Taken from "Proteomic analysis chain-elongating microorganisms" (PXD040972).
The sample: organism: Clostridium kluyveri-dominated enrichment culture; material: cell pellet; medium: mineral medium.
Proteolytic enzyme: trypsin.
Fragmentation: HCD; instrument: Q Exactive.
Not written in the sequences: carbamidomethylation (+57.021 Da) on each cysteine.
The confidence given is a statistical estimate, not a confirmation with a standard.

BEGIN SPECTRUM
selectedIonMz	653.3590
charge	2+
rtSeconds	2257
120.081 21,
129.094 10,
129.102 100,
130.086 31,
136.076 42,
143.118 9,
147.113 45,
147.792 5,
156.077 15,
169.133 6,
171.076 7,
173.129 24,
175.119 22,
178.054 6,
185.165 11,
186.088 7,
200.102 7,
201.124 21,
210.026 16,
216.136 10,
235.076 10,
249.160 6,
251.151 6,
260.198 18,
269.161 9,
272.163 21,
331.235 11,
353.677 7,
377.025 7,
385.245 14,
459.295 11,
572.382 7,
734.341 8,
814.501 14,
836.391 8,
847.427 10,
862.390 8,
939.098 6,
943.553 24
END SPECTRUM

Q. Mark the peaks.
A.
129.102,y1-H2O
130.086,y1-NH3
147.113,y1
171.076,b2-CH4SO
235.076,b2
260.198,y2
331.235,y3
459.295,y4
572.382,y5
734.341,b6
814.501,y7
847.427,b7
943.553,y8

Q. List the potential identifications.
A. {"M[Oxidation]SKEEIIQAIK": "very high, 99%"}

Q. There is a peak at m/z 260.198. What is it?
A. The peak at m/z 260.198 comes from y2, that is, the last 2 residues (IK), charge 1+.

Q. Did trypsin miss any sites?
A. Missed cleavage count: 1; located after K3.

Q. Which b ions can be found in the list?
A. b2, b6 and b7.